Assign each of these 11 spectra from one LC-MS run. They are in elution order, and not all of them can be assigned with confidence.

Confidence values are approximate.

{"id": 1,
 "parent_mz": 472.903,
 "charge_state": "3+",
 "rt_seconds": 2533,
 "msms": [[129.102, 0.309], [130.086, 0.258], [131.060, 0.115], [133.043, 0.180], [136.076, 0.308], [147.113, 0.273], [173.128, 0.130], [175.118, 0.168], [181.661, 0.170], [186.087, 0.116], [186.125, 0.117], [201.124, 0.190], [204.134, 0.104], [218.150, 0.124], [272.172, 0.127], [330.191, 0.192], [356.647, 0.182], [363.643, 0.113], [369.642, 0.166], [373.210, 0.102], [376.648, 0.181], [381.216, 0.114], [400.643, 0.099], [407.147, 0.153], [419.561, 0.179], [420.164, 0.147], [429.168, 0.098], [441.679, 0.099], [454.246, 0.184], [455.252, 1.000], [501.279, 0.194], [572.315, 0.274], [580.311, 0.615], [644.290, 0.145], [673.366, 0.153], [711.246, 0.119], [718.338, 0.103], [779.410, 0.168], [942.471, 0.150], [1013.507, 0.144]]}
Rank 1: C[Carbamidomethyl]PPDREPALYAK
Est. probability: 0.75
Not ruled out: n/a
Fragment matches:
580.311: y(10)++
129.102: y(1)-H2O+
136.076: imm(Y)
147.113: y(1)+
130.086: y(1)-NH3+
201.124: y(2)-NH3+
133.043: a(1)+
419.561: y(11)+++
369.642: b(6)-NH3++
218.150: y(2)+
381.216: y(3)+
Another precursor seems to contribute: M[Oxidation]PHVYVTATQPR (3+, m/z 472.58): y(1)+ 175.118, y(2)+ 272.172, y(4)+ 501.279, y(5)+ 572.315, b(5)+ 644.290, y(6)+ 673.366

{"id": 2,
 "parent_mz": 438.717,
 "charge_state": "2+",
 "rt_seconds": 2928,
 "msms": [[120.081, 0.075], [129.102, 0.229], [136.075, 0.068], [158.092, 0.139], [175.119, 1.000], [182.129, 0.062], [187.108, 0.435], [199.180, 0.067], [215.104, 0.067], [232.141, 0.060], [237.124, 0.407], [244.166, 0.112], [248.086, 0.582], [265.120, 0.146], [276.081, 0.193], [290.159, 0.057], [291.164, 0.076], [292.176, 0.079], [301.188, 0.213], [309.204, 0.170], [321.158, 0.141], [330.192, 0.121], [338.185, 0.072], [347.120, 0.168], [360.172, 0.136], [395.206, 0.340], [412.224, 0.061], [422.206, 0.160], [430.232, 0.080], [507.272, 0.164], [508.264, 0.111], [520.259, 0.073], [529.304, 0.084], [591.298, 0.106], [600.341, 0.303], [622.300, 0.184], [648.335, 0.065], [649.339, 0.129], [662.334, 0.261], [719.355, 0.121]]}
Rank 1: DVAAMVDR
Est. probability: 0.75
Not ruled out: n/a
Fragment matches:
175.119: y(1)+
187.108: a(2)+
662.334: y(6)+
158.092: y(1)-NH3+
591.298: y(5)+
520.259: y(4)+
215.104: b(2)+

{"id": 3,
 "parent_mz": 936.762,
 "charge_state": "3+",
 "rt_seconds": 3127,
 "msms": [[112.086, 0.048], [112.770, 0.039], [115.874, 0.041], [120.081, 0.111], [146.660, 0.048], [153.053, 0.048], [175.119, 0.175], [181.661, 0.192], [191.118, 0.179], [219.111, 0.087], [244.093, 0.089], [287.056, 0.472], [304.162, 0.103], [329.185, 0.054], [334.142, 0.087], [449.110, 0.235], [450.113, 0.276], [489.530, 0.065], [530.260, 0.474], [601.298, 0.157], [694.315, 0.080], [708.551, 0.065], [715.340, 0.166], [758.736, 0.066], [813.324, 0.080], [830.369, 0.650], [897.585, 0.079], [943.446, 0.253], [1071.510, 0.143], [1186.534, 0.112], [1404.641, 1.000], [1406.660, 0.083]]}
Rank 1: no confident match

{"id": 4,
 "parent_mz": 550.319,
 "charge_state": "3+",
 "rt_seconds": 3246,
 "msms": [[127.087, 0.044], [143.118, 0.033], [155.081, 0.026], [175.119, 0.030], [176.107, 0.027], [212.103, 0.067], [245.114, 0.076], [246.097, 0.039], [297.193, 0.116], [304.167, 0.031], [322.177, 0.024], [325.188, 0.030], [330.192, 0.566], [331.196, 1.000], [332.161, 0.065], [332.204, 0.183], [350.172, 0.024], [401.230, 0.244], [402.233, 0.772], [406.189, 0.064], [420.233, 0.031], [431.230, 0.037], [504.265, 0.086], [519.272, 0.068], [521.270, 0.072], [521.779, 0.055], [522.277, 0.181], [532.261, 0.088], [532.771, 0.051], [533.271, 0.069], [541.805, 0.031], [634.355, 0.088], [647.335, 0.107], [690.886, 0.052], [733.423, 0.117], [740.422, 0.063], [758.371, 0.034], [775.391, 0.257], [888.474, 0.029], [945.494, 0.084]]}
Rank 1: unassigned
Several fragments fit a peptide of similar m/z: GPGIQQLAC[Carbamidomethyl]R (2+, m/z 550.29): b(2)+ 155.081, y(1)+ 175.119, b(3)+ 212.103, b(4)+ 325.188, y(3)+ 406.189, y(4)+ 519.272, y(6)+ 775.391, y(7)+ 888.474, y(8)+ 945.494

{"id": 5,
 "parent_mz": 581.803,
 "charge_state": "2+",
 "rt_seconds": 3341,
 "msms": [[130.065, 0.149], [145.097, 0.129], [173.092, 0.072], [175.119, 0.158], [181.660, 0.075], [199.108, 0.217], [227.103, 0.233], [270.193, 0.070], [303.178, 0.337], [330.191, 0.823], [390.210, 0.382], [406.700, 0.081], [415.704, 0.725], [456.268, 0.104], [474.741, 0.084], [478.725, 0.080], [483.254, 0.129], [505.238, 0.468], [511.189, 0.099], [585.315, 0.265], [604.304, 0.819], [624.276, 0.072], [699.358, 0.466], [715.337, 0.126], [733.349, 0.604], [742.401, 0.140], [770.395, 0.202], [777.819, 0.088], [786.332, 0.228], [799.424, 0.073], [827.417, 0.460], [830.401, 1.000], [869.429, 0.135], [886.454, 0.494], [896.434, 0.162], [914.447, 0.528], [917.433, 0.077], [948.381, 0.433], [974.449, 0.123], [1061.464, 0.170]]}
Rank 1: VATMRVDTNR
Est. probability: 0.60
Not ruled out: n/a
Fragment matches:
604.304: y(5)+
505.238: y(4)+
390.210: y(3)+
175.119: y(1)+
742.401: y(6)-H2O+

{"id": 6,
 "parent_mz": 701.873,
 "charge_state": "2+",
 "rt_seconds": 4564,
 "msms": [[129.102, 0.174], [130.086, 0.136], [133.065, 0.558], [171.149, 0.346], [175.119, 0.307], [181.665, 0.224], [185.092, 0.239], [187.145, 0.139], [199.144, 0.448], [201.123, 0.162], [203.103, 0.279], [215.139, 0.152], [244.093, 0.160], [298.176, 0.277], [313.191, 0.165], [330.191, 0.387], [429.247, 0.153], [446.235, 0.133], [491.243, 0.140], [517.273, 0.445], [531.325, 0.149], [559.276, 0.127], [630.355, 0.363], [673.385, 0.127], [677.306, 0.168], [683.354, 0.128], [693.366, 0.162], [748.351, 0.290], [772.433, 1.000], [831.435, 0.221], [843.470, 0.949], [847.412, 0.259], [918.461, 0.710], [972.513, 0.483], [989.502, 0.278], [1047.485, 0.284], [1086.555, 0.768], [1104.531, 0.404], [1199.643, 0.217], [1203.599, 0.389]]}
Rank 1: unassigned
Several fragments fit a peptide of similar m/z: TTLNEAAALAAAER (2+, m/z 701.37): y(1)+ 175.119, b(2)+ 203.103, y(4)+ 446.235, y(5)+ 517.273, b(5)+ 559.276, y(6)+ 630.355, y(8)+ 772.433, y(9)+ 843.470, y(10)+ 972.513, y(11)+ 1086.555, y(12)+ 1199.643

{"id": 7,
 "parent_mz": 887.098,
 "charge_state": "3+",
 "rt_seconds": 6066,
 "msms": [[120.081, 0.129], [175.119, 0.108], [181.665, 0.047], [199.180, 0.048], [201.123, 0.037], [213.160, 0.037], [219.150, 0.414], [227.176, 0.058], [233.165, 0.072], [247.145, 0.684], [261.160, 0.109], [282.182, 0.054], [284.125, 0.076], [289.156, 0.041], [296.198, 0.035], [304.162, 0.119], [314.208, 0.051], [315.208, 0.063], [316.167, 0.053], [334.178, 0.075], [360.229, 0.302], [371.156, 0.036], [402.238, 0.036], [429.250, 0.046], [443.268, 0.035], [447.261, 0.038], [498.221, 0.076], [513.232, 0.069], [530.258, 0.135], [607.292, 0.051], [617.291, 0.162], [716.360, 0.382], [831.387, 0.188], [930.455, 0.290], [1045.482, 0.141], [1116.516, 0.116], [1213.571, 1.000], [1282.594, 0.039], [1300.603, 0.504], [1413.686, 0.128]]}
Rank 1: unknown

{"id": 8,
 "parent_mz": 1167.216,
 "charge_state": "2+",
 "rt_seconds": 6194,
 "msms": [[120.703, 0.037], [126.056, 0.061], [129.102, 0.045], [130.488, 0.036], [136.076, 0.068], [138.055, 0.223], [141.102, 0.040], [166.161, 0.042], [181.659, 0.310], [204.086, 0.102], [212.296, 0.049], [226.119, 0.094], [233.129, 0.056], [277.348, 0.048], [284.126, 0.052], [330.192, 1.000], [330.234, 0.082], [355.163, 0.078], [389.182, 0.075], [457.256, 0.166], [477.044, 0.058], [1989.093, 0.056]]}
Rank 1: unknown

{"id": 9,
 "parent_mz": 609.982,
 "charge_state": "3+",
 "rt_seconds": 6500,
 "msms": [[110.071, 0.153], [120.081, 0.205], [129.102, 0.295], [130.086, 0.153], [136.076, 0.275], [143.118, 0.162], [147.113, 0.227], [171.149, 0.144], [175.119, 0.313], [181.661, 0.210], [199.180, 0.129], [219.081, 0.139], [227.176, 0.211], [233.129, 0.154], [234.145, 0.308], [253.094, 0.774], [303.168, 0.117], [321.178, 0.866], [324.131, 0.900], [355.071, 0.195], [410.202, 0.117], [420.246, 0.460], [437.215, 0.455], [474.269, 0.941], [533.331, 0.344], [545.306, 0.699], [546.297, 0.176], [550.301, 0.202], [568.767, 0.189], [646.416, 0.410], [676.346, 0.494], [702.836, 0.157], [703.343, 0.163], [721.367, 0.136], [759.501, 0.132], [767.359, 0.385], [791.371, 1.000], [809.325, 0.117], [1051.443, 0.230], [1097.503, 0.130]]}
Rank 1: no confident match

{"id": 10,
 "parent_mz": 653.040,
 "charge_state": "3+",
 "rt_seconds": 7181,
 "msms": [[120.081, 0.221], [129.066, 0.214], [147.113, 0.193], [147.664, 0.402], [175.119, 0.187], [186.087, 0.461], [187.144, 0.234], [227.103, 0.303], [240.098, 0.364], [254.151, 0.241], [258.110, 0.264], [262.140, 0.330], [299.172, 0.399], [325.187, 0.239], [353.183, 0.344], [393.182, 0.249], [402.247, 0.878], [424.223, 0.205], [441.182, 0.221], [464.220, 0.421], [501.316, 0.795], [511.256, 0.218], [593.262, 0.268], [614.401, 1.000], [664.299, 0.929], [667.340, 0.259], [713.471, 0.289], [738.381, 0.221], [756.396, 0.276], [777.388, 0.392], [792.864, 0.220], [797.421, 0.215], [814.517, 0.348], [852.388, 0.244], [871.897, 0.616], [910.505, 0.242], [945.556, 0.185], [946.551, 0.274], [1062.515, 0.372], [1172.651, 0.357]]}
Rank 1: no peptide assigned

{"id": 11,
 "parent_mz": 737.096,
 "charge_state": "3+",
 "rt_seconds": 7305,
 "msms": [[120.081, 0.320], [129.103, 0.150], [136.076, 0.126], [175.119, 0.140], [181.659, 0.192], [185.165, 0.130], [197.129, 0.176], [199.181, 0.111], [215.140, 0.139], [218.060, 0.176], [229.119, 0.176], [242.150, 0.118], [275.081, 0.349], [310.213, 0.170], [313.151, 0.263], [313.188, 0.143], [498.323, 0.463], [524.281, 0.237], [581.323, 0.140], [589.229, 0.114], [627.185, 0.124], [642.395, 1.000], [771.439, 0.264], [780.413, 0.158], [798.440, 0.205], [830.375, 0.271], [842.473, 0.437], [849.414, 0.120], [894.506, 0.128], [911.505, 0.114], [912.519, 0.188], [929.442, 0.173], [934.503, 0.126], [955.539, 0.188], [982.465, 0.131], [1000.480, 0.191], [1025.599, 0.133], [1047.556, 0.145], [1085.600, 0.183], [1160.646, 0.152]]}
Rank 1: none found

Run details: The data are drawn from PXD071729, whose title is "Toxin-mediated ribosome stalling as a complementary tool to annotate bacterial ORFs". The sample was sourced from Mycobacterium tuberculosis H37Rv. Peptides were produced with trypsin as the protease. Recorded on Orbitrap Eclipse.